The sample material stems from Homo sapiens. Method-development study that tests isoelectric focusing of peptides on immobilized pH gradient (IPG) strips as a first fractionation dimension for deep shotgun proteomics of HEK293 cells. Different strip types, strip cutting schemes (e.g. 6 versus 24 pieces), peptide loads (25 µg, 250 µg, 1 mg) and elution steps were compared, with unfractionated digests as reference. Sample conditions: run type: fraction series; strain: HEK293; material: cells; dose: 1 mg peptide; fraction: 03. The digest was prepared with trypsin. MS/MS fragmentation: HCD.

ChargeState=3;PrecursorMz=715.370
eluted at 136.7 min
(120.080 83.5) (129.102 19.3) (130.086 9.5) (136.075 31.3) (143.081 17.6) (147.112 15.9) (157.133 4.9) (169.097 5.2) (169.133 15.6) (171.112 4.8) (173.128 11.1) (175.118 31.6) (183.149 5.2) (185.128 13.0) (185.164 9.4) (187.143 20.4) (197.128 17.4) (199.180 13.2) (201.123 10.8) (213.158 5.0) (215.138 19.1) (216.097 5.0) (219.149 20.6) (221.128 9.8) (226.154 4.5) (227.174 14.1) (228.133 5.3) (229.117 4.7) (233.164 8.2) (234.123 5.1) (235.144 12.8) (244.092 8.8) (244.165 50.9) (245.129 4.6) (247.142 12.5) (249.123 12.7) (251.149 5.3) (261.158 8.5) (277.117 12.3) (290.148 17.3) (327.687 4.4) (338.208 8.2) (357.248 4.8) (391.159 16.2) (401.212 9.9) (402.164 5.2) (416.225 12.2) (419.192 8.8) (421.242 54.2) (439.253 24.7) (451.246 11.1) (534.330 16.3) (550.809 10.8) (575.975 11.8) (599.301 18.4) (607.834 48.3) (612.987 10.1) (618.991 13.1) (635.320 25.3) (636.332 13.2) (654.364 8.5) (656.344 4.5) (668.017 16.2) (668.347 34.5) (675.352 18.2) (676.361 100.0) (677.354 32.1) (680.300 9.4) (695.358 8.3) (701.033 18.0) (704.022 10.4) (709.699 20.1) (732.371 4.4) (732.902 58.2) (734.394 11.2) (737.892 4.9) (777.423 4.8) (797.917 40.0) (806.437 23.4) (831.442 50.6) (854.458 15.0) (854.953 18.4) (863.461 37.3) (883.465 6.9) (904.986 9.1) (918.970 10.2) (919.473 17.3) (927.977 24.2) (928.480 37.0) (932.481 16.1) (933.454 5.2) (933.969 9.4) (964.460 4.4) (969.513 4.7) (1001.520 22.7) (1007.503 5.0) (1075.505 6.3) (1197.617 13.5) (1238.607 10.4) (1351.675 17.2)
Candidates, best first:
#1 (carb)-VFENFLHNSIFVPRPER	0.99
Elemental formula: C99H146N28O26
Explained intensity: 44%
Backbone bonds with an ion: 11 of 16
From protein: Insulin-like growth factor 1 receptor (IGF1R, P08069)
Position in protein: 721-737
Taxon: Homo sapiens
Precursor neutral mass: 2143.088 Da
Residues the ladder does not order: S9-V12, P13-R14, P15-E16
Fragment annotation: 175.118 y1 | 401.212 y3 | 654.364 y5 | 327.687 y5^2 | 550.809 y9^2 | 607.834 y10^2 | 676.361 y11^2 | 732.902 y12^2 | 806.437 y13^2 | 863.461 y14^2 | 575.975 y14^3 | 927.977 y15^2 | 618.991 y15^3 | 1001.520 y16^2 | 143.081 b1 | 290.148 b2 | 419.192 b3 | 680.300 b5 | 883.465 y7-NH3 | 1197.617 y10-NH3 | 797.917 y13-NH3^2 | 854.458 y14-H2O^2 | 854.953 y14-NH3^2 | 918.970 y15-H2O^2 | 919.473 y15-NH3^2 | 709.699 p-NH3^3 | 391.159 FEN internal | 120.080 immonium F | 928.480 y15^2+i